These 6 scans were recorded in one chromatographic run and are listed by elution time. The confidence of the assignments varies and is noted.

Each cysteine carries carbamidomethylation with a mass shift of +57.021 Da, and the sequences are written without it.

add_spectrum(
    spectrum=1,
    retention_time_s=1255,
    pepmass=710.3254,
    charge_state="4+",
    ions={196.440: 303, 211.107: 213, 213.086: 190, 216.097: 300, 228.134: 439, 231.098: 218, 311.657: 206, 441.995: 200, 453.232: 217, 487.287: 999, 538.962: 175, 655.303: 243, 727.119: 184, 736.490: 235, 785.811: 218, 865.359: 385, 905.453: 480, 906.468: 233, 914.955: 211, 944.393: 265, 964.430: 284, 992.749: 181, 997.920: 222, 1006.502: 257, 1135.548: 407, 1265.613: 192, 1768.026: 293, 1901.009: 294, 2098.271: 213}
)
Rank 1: STVHTESSDSQSQSIEETTTTDPKDK (prob. 0.60) or something unlisted (prob. 0.40)
Identified fragments: y8²⁺ (453.23), y4 (487.29), b6 (655.30), y8 (905.45), b9 (944.39), y9 (1006.50), y10 (1135.55)

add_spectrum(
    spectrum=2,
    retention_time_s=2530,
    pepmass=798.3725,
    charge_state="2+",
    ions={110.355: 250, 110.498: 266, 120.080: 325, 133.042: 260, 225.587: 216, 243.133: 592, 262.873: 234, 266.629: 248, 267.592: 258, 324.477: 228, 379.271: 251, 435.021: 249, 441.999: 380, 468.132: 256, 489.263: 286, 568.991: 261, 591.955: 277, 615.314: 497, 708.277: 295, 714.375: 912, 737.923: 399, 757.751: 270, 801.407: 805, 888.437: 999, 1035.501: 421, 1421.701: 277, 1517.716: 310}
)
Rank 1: LETGCFSSPGAGTSPK (prob. 0.90)
Identified fragments: imm(F) (120.08), imm(C(cam)) (133.04), b2 (243.13), y5 (489.26), y8 (714.38), y9 (801.41), y10 (888.44), y11 (1035.50)

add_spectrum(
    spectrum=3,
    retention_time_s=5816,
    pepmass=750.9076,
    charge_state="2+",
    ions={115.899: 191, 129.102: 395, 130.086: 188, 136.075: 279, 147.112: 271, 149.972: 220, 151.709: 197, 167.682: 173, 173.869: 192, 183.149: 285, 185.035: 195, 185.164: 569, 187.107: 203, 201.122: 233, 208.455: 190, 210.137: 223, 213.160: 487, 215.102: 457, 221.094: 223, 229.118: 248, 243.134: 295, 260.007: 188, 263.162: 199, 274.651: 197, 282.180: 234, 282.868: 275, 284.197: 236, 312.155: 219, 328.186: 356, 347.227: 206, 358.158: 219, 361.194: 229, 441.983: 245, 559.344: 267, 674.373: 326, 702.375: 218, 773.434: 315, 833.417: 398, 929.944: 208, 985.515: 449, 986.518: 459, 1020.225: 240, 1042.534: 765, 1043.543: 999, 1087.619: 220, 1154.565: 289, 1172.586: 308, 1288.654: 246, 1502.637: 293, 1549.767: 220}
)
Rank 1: VLASSPIMEALGNAK (prob. 0.90)
Identified fragments: y1-H2O (129.10), y1-NH3 (130.09), y1 (147.11), a2 (185.16), y2-NH3 (201.12), b2 (213.16), b3 (284.20), y7 (702.38), y8 (833.42), y10 (1043.54), y13 (1288.65)
Probable second peptide in the scan: VDIEGPDVDIEGLK (2+), giving b2 (215.10), b3 (328.19), y5 (559.34), y6 (674.37), y7 (773.43), y9 (985.52), y10 (1042.53)

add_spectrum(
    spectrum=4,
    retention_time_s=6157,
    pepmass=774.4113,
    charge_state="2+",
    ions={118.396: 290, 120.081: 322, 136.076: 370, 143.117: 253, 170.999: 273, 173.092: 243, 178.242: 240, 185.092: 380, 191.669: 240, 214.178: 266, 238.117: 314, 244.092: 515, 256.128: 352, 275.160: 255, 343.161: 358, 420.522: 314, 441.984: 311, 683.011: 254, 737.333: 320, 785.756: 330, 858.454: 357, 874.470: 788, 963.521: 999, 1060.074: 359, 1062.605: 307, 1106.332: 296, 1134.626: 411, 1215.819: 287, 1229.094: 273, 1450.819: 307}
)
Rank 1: DQVAFITGGGSGIGLR (prob. 0.90)
Identified fragments: imm(F) (120.08), b2 (244.09), b3 (343.16), y10 (874.47), y12 (1134.63)

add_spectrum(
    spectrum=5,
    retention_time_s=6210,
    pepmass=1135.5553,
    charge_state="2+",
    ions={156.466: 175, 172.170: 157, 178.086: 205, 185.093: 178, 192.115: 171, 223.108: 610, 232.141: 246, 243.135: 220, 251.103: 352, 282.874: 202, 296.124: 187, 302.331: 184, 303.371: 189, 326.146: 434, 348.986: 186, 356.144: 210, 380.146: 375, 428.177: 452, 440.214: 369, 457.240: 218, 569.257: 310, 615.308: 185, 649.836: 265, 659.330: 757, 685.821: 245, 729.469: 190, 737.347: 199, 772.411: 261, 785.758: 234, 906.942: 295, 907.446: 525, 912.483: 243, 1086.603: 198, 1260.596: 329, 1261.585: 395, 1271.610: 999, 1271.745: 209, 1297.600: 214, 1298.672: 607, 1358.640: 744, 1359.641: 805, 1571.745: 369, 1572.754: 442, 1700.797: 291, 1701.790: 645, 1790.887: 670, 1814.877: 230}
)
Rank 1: NGTAILENVSPEGSELPGCLGR (prob. 0.90)
Identified fragments: y2 (232.14), b4-H2O (326.15), b5-NH3 (440.21), b5 (457.24), y6 (659.33), y7 (772.41), y17²⁺ (907.45), b9 (912.48), y12 (1271.61), y13 (1358.64), y13 iso1 (1359.64), y15 (1571.75), y15 iso1 (1572.75), y16 (1700.80)

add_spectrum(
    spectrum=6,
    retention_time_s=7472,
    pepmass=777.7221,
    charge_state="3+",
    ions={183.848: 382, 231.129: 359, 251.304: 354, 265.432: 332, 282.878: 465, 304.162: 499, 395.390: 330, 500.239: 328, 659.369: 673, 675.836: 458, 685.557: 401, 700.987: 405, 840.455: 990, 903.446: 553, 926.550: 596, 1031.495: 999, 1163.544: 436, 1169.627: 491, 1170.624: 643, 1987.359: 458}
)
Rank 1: IRELEAQISEMQEDLELER (prob. 0.90)
Identified fragments: y2 (304.16), y5 (659.37), b7 (840.46), y7 (903.45), y8 (1031.50), b10 (1169.63), b10 iso1 (1170.62)

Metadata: The biological material was derived from Sparus aurata. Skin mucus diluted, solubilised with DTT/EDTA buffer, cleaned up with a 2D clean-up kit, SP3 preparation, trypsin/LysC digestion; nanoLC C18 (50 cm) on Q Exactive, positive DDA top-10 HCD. Conditions of this sample: material: skin mucus; treatment: hypoxia. Protein digestion was performed with trypsin. Source instrument: Q Exactive.